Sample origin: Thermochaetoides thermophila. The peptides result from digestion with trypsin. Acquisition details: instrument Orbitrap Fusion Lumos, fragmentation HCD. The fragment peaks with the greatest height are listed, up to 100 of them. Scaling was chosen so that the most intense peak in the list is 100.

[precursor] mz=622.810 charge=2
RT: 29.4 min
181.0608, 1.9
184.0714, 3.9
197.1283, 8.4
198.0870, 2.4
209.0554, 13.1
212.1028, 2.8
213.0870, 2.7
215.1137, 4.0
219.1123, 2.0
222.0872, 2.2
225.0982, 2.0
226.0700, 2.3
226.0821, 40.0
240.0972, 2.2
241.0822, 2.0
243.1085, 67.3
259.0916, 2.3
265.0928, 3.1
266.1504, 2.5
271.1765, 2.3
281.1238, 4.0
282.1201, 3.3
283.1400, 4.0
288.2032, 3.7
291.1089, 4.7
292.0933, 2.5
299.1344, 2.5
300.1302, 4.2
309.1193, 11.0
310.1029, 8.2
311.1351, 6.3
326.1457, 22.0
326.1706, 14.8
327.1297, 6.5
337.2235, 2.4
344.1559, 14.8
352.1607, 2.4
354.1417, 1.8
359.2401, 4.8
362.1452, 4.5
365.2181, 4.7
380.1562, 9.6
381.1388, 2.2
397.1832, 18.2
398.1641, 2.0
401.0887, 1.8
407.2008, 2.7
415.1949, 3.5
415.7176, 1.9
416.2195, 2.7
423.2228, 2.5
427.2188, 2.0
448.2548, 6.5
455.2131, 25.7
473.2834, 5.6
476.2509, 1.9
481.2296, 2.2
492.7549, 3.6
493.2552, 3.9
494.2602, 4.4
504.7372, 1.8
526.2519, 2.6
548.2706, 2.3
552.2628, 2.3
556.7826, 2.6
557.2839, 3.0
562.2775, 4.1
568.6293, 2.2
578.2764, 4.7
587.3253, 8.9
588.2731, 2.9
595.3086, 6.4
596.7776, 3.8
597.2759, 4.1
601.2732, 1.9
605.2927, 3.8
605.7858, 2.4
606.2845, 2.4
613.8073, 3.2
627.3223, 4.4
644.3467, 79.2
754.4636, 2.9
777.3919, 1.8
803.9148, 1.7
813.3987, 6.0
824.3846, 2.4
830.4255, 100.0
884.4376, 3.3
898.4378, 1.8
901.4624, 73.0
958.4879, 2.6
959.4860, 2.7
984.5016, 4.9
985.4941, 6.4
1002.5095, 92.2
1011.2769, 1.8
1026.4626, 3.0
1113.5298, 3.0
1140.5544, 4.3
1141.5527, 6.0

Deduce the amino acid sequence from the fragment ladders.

The precursor is at m/z 622.810, its charge is 2+, and its neutral mass is 1243.605 Da.

y series from the C-terminal end, starting value H2O + H+ (19.018):
y2 288.2032: +269.1854 = a gap that fits L/I + R (order open)
y3 359.2401: +71.0369 = A
y4 473.2834: +114.0433 = N
y5 587.3253: +114.0419 = N
y6 644.3467: +57.0214 = G
y7 830.4255: +186.0788 = W
y8 901.4624: +71.0369 = A
y9 1002.5095: +101.0471 = T
Beyond the last y ion, up to the whole peptide (MH+): 242.10 = a gap that fits N + Q (order open)

With a proton (1.007) as the starting point, the b ladder from the N-terminus reads:
b2 243.1085: +242.1012 = a gap that fits N + Q (order open)
b3 344.1559: +101.0474 = T
b4 415.1949: +71.0390 = A
b5 601.2732: +186.0783 = W

That gives [242.1012]TAWGNNA[269.1854]; these steps do not settle the rest.

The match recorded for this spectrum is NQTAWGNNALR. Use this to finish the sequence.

242.1012 = NQ (calculated 242.102)
269.1854 = LR (calculated 269.185)
Whole peptide: calculated 1243.606 Da, measured 1243.605.

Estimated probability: 99%
Peak identities:
y2+ +LR 288.20
y3+ +A 359.24
y4+ +N 473.28
y5+ +N 587.33
y6+ +G 644.35
y7+ +W 830.43
y7++ 415.72
y8+ +A 901.46
y9+ +T 1002.51
b2+ +NQ 243.11
b3+ +T 344.16
b4+ +A 415.19
b5+ +W 601.27
y2-NH3+ 271.18
y6-NH3+ 627.32
y7-NH3+ 813.40
y7-NH3++ 407.20
y8-NH3+ 884.44
y9-H2O+ 984.50
y9-H2O++ 492.75
y10-H2O++ 556.78
b2-H2O+ 225.10
b2-NH3+ 226.08
b3-H2O+ 326.15
b3-NH3+ 327.13
b4-H2O+ 397.18
b4-NH3+ 398.16
a2+ 215.11
precursor-H2O++ 613.81
int NNA 300.13
y9-H2O++ M+1 493.26
y10-H2O++ M+1 557.28